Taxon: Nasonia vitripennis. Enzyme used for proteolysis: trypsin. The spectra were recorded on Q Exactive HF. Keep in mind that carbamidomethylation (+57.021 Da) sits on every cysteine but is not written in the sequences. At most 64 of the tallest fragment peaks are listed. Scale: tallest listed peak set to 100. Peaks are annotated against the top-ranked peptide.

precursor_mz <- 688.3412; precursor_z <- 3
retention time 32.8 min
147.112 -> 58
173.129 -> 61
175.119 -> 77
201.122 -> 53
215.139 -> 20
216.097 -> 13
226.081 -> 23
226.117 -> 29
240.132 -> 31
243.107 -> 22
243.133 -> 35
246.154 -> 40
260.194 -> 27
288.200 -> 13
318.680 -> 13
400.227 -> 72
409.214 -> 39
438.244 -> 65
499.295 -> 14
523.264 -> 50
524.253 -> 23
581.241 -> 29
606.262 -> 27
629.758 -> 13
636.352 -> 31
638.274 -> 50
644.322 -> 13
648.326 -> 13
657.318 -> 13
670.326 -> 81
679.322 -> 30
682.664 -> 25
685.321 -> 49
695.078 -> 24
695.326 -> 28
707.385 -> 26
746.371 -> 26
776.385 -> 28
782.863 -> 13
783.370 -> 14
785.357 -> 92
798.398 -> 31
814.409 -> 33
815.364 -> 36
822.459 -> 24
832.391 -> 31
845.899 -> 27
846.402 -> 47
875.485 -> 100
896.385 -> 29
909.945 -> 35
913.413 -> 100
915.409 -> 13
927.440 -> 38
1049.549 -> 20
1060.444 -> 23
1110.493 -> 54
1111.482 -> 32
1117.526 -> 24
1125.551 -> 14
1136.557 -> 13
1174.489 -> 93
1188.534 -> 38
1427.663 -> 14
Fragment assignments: 175.119 (y1 +R) | 400.227 (y3 +PQ) | 499.295 (y4 +V) | 636.352 (y5 +H) | 318.680 (y5++) | 707.385 (y6 +A) | 875.485 (y8 +PA) | 438.244 (y8++) | 1049.549 (y10 +SS) | 1136.557 (y11 +S) | 685.321 (b6) | 798.398 (b7 +L) | 927.440 (b8 +E) | 1188.534 (b11 +SSS) | 1427.663 (b14 +PAA) | 782.863 (b15++ +H) | 832.391 (b16++ +V) | 682.664 (prec-NH3+++) | 240.132 (PAA internal) | 783.370 (b15++ M+1)
Suggested sequence: NRGDIELESSSPAAHVPQR (good, 90%)
Molecular formula: C85H139N29O31 | Calculated mass: 2062.0192 Da | Mass error: -8.4 ppm | Backbone bonds with an ion: 10 of 18 | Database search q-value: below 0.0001 | Precursor neutral mass: 2062.002 Da